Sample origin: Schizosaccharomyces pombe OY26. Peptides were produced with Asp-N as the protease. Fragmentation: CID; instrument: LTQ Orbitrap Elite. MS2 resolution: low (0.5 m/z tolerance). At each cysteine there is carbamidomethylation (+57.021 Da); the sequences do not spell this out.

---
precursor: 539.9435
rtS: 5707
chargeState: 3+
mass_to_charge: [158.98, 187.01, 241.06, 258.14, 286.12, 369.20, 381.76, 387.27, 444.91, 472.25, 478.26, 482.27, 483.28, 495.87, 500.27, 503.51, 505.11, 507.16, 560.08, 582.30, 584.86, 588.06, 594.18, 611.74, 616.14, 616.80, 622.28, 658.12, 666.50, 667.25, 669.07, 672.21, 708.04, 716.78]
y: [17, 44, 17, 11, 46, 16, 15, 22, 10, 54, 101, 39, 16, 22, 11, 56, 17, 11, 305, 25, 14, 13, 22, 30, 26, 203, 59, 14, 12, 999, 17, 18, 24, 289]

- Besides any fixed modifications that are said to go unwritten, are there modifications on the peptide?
  No, none.

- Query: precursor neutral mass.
  A neutral mass of 1616.809 Da follows from (m/z − 1.00728) × 3.

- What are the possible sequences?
  DAVTIINEMRNWR, 0.99

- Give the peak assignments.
  * 667.25 = y10++
* 560.08 = y8++
* 716.78 = y11++
* 616.80 = y9++
* 478.26 = y11+++
* 503.51 = y7++
* 286.12 = b3
* 187.01 = b2
* 482.27 = b5-H2O
* 387.27 = b4
* 483.28 = b5-H2O 13C

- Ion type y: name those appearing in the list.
  y7, y8, y9, y10 and y11.

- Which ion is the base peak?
  Ion y10++ is the peak at m/z 667.25: the last 10 residues (TIINEMRNWR), charge 2+.

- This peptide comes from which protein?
  Probable deoxyhypusine synthase (SPBC1271.04c, O94337), residues 64 to 76.

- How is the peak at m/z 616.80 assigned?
  The peak at m/z 616.80 is the ion y9++, which here means the last 9 residues (IINEMRNWR), charge 2+.